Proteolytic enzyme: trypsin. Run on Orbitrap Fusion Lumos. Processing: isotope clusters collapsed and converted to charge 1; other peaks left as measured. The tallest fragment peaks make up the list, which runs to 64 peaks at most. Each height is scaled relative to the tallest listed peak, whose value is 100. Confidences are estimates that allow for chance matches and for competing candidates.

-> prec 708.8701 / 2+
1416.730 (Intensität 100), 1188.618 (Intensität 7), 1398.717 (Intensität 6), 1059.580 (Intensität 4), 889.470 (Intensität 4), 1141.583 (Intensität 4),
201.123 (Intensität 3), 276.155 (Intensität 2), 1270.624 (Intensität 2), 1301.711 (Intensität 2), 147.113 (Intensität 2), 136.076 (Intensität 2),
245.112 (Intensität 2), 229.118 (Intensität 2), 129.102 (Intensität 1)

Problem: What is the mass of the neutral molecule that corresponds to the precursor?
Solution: Subtract 1.00728 from the m/z and multiply the result by 2: 1415.726 Da.

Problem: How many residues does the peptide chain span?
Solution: 12 amino acid residues.

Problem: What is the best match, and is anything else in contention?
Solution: DLEGLSQRLEEK
Confidence: confident

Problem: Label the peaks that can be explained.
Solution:
| m/z | ion |
|---|---|
| 129.10 | y1-H2O |
| 147.11 | y1 |
| 201.12 | a2 |
| 229.12 | b2 |
| 276.16 | y2 |
| 889.47 | y7 |
| 1059.58 | y9 |
| 1141.58 | b10 |
| 1188.62 | y10 |
| 1270.62 | b11 |
| 1301.71 | y11 |
| 1416.73 | precursor |

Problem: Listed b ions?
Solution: b2, b10 and b11.

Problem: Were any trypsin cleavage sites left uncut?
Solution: The peptide has 1, after R8.

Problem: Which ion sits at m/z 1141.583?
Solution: The ion at m/z 1141.583 is b10, corresponding to the first 10 residues (DLEGLSQRLE), charge 1+.

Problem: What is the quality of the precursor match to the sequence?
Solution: Expected m/z 708.8701; deviation 0.0 ppm.